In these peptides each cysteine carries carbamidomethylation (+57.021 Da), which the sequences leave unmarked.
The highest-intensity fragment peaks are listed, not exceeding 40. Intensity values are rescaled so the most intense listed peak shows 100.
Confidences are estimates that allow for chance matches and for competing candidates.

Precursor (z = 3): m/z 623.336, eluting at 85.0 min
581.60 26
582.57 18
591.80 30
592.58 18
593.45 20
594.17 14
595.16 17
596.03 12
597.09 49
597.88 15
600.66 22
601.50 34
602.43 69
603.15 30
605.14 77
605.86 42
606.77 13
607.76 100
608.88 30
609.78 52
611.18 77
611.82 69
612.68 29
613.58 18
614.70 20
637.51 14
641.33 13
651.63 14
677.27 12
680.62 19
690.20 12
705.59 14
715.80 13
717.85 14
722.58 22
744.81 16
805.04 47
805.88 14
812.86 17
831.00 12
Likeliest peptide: none found
Measured neutral mass: 1866.986 Da

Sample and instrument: The sample: material: liver. Protein digestion was performed with trypsin. Note that fragmentation was by CID. The fragment scans are low resolution (about ±0.5 m/z).